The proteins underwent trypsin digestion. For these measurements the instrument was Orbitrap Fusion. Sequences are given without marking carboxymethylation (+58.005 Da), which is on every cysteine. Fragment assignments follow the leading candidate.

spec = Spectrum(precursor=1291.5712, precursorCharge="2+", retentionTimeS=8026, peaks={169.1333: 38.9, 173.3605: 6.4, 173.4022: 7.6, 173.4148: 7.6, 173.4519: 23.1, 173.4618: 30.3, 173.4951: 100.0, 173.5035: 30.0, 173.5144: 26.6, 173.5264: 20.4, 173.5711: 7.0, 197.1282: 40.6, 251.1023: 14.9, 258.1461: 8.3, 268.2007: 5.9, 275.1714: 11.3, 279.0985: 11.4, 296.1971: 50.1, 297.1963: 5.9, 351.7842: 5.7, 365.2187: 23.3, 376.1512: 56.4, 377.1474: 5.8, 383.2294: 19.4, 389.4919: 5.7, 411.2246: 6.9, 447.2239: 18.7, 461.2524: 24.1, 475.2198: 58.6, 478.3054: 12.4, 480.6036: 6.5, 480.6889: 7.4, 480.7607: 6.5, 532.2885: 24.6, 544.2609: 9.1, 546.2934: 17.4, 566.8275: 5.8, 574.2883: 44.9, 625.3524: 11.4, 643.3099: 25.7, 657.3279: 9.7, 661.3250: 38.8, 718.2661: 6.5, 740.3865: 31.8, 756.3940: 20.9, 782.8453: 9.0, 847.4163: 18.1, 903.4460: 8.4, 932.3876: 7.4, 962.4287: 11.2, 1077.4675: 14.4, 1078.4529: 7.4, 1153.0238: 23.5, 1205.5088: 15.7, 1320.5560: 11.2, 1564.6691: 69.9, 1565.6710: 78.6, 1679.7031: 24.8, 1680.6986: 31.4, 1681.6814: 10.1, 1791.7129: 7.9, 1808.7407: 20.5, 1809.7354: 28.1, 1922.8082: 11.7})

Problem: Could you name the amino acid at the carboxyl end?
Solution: Lysine (K).

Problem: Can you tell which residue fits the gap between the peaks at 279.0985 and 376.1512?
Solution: Measured gap 97.0527 versus residue mass 97.0528: a match to proline (P).

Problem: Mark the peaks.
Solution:
m/z 275.17: y2 +QK
m/z 461.25: y3 +W
m/z 532.29: y4 +A
m/z 847.42: y6 +WE
m/z 962.43: y7 +D
m/z 1077.47: y8 +D
m/z 1320.56: y10 +DQ
m/z 1564.67: y12 +PF
m/z 782.85: y12++
m/z 1679.70: y13 +D
m/z 1808.74: y14 +E
m/z 279.10: b2 +DY
m/z 376.15: b3 +P
m/z 475.22: b4 +V
m/z 574.29: b5 +V
m/z 661.33: b6 +S
m/z 903.45: b8 +IE
m/z 258.15: y2-NH3
m/z 1791.71: y14-NH3
m/z 643.31: b6-H2O
m/z 756.39: b7-H2O
m/z 251.10: a2
m/z 447.22: a4
m/z 546.29: a5
m/z 169.13: PV-CO internal
m/z 197.13: PV internal
m/z 296.20: PVV internal
m/z 383.23: PVVS internal
m/z 625.35: PVVSIE internal
m/z 718.27: PFDQDD internal
m/z 1565.67: y12 13C
m/z 1680.70: y13 13C
m/z 1809.74: y14 13C

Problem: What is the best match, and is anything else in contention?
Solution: DYPVVSIEDPFDQDDWEAWQK
Posterior probability: 99%
Could also be: nothing close

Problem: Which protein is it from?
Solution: phosphopyruvate hydratase (A0A4X1W8R1), residues 441 to 461; it is shared, with other genes numbering 3.

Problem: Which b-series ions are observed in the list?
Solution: b2, b3, b4, b5, b6 and b8.

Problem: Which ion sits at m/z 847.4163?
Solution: What appears at m/z 847.4163 is y6, namely the last 6 residues (WEAWQK), charge 1+.